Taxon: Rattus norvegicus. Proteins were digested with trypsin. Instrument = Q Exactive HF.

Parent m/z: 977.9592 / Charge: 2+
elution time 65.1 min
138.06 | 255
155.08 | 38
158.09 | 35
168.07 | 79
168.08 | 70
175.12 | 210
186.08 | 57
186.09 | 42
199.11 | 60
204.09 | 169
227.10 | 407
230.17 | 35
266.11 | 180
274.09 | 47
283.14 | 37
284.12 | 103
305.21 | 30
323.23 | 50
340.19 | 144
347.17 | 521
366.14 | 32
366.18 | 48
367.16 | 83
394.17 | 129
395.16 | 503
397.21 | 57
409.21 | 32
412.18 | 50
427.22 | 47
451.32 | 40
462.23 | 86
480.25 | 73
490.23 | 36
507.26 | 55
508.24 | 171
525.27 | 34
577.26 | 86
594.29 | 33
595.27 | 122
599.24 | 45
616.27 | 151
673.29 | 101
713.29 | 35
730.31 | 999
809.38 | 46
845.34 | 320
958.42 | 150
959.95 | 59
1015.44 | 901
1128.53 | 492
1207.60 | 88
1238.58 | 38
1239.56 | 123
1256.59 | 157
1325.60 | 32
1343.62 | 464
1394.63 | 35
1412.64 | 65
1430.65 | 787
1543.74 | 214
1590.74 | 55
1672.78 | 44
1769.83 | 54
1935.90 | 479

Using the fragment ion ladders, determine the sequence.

Neutral precursor mass: 1953.904 Da, from m/z 977.9592 at charge 2+.

y ladder, read from the C-terminal end, beginning with water plus a proton (19.018):
y1 175.12: +156.10 = R
y3 347.17: +172.05 = a gap (could be D + G, in either order)
y(n) 616.27: +269.10 = unidentified residues
y(n) 673.29: +57.02 = G
y(n) 730.31: +57.02 = G
y(n) 845.34: +115.03 = D
y(n) 958.42: +113.08 = L/I
y(n) 1015.44: +57.02 = G
y(n) 1128.53: +113.09 = L/I
y(n) 1256.59: +128.06 = Q
y(n) 1343.62: +87.03 = S
y(n) 1430.65: +87.03 = S
y(n) 1543.74: +113.09 = L/I
y(n) 1672.78: +129.04 = E
y(n) 1769.83: +97.05 = P
Mass difference, last y ion to MH+: 185.08 = a gap (could be A + N, or G + Q, in either order)

b series, N-terminal end first, starting from the mass of a proton (1.007):
b2 186.09: +185.08 = a gap (could be A + N, or G + Q, in either order)
b3 283.14: +97.05 = P
b4 412.18: +129.04 = E
b5 525.27: +113.09 = L/I

Partial sequence: [185.08]PELSSQLGLDGG[269.10][172.05]R. I and L are not distinguished.

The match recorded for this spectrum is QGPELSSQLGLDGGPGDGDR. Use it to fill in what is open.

QG weighs 185.080, for the gap of 185.08.
PGD weighs 269.101, for the gap of 269.10.
GD weighs 172.048, for the gap of 172.05.
Calculated mass 1953.903 Da; observed 1953.904 Da.

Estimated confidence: 0.99
Annotation: 730.31 y8 | 1015.44 y11 | 1430.65 y15 | 347.17 y3 | 395.16 b4-NH3 | 1128.53 y12 | 1343.62 y14 | 227.10 int. PE | 845.34 y9 | 1543.74 y16 | 175.12 y1 | 266.11 b3-NH3 | 508.24 b5-NH3 | 1256.59 y13 | 616.27 y6 | 958.42 y10 | 340.19 int. PEL | 394.17 b4-H2O | 1239.56 y13-NH3 | 595.27 b6-NH3 | 284.12 int. GPE | 673.29 y7 | 1207.60 b12-H2O | 168.08 b2-H2O | 1412.64 y15-H2O | 199.11 int. PE-CO | 397.21 int. GPEL | 1590.74 b17-H2O | 507.26 b5-H2O | 1769.83 y18 | 412.18 b4 | 427.22 int. PELS | 809.38 b8-H2O | 599.24 y6-NH3 | 1672.78 y17 | 186.09 b2 | 1238.58 y13-H2O | 155.08 int. GP | 283.14 b3 | 713.29 y8-NH3 | 158.09 a2 | 525.27 b5 | 594.29 b6-H2O | 1325.60 y14-H2O